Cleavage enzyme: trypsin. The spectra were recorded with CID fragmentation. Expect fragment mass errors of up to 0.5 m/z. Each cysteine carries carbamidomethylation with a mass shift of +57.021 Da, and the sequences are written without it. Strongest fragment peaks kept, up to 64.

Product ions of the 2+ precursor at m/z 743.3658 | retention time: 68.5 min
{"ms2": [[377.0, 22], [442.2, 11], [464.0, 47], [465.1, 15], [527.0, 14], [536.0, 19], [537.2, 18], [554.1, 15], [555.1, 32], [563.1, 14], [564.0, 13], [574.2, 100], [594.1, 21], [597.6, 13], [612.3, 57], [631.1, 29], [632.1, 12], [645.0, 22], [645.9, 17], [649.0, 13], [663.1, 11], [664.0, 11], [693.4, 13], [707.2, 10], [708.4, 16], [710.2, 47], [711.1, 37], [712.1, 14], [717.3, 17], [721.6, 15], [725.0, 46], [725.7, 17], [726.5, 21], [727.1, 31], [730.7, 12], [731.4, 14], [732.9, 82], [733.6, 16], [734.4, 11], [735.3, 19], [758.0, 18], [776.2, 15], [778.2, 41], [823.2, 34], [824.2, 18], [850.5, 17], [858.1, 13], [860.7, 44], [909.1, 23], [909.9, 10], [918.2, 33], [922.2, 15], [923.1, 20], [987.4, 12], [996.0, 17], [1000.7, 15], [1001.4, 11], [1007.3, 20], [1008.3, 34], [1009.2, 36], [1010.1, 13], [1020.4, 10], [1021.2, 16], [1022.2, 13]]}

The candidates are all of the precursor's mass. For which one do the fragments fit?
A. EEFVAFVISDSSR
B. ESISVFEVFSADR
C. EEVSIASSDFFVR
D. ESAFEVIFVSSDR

D, ESAFEVIFVSSDR. Matched b and y ion counts: 3 for A, 2 for B, 2 for C and 11 for D.

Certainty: 0.95
Fragment matches: [(377.0, "y3"), (464.0, "y4"), (465.1, "y4 iso1"), (536.0, "a5"), (563.1, "y5"), (663.1, "b6"), (710.2, "y6"), (776.2, "b7"), (823.2, "y7"), (824.2, "y7 iso1"), (922.2, "y8")]